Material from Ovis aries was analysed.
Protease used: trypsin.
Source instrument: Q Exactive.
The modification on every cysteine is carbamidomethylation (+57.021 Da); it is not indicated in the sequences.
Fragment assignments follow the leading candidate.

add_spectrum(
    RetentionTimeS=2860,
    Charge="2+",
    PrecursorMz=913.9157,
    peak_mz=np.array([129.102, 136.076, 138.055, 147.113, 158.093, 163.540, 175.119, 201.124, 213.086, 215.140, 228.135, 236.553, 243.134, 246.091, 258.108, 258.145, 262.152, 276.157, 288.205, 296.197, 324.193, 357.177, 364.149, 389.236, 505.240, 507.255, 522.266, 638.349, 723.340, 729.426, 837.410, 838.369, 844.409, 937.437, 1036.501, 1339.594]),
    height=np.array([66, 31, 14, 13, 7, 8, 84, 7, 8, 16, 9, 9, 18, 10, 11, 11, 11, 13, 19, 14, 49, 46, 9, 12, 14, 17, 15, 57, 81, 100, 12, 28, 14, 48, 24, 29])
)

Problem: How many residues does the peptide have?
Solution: A total of 16 residues.

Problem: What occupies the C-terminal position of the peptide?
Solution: Arginine (R)

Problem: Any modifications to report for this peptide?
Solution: No, none to report.

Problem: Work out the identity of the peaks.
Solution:
| m/z | ion |
|---|---|
| 175.119 | y_1 +R |
| 262.152 | y_2 +S |
| 522.266 | y_4 +PY |
| 723.340 | y_6 +SN |
| 838.369 | y_7 +D |
| 937.437 | y_8 +V |
| 1036.501 | y_9 +V |
| 243.134 | b_2 +IE |
| 357.177 | b_3 +N |
| 158.093 | y_1-NH3 |
| 505.240 | y_4-NH3 |
| 215.140 | a_2 |
| 246.091 | int(NM) |
| 136.076 | Imm-Y |

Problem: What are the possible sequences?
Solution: IENMSSEVVDSNPYSR (firm)

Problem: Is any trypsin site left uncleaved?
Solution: None were missed.

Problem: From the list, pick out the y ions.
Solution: y1, y2, y4, y6, y7, y8 and y9.

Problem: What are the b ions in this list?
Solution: b2 and b3.